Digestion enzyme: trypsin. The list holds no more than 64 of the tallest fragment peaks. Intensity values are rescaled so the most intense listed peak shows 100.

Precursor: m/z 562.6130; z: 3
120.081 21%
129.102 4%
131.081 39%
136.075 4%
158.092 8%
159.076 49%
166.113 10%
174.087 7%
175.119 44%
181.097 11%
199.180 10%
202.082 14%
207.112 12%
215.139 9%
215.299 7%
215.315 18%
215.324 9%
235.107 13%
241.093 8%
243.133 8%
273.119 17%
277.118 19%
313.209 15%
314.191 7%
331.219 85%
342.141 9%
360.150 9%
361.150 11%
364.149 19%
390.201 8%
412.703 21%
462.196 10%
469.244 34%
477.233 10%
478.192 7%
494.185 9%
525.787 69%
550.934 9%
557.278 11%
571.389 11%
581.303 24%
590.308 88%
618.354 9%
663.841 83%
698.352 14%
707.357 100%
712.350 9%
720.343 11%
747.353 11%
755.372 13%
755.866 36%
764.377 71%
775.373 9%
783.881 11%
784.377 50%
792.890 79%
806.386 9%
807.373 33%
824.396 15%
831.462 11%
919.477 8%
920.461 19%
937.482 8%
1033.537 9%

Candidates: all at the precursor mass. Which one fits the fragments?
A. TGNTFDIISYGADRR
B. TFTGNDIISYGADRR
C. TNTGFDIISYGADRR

A
Matched b and y ions per candidate: 13 for A, 9 for B and 9 for C.

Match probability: 0.99
Ions assigned: 707.357 [y(12)++], 331.219 [y(2)+], 792.890 [y(14)++], 764.377 [y(13)++], 525.787 [y(9)++], 784.377 [y(14)-NH3++], 159.076 [b(2)+], 175.119 [y(1)+], 131.081 [a(2)+], 755.866 [y(13)-NH3++], 469.244 [y(8)++], 807.373 [y(7)-NH3+], 412.703 [y(7)++], 120.081 [imm. F], 364.149 [internal TFD], 920.461 [y(8)-NH3+], 273.119 [b(3)+], 313.209 [y(2)-H2O+], 824.396 [y(7)+], 698.352 [y(12)-H2O++], 755.372 [y(13)-H2O++], 783.881 [y(14)-H2O++], 720.343 [y(6)-NH3+], 557.278 [y(5)-NH3+], 747.353 [b(14)-H2O++], 166.113 [y(2)++], 477.233 [internal TFDI], 806.386 [y(7)-H2O+], 1033.537 [y(9)-NH3+], 937.482 [y(8)+], 919.477 [y(8)-H2O+], 158.092 [y(1)-NH3+], 478.192 [internal NTFD], 314.191 [y(2)-NH3+], 136.075 [imm. Y]